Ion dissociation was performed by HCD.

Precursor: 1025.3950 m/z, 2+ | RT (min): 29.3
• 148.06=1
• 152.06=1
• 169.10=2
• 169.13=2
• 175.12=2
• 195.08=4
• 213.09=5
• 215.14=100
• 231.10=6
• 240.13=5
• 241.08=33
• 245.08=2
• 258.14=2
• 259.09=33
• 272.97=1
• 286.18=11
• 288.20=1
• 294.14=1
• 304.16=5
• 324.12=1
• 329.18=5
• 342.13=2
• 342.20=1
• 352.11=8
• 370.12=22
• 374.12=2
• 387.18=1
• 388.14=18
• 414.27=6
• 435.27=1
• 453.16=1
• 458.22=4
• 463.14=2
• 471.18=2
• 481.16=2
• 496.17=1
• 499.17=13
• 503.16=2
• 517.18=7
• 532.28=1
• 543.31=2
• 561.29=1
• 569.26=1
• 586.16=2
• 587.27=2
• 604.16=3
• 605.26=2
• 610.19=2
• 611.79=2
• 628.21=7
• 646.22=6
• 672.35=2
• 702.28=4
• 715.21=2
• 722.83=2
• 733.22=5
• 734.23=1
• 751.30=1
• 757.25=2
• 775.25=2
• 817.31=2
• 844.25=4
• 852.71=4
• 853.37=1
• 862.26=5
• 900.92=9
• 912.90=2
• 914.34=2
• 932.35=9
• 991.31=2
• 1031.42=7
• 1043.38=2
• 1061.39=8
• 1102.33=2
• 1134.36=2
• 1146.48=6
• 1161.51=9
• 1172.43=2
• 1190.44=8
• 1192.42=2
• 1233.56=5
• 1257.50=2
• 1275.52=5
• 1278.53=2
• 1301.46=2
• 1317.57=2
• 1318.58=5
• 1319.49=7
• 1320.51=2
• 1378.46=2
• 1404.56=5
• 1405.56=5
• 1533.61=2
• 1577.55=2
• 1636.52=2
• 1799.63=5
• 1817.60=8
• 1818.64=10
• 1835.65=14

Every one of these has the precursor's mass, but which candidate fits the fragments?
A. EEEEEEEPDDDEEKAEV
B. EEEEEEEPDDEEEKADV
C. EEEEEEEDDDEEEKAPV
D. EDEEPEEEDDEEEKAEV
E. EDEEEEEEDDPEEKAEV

Option: C; peptide: EEEEEEEDDDEEEKAPV. Matched fragment ions of the b and y series: 9 for A, 10 for B, 16 for C, 3 for D and 4 for E.

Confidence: 99%
Explained peaks:
- internal-AP, 169.10
- y2, 215.14
- a2, 231.10
- internal-EK-18, 240.13
- b2-18, 241.08
- internal-ED, 245.08
- internal-EK, 258.14
- b2, 259.09
- y3, 286.18
- internal-EKA, 329.18
- b3-18, 370.12
- internal-EED, 374.12
- b3, 388.14
- y4, 414.27
- internal-EEKA, 458.22
- b4-18, 499.17
- internal-EEED, 503.16
- b4, 517.18
- y5, 543.31
- b5-18, 628.21
- b5, 646.22
- b6-18, 757.25
- b6, 775.25
- b9, 1134.36
- y10, 1146.48
- y11, 1275.52
- y12, 1404.56
- y12 13C, 1405.56
- y13, 1533.61
- b13, 1636.52
- b15, 1835.65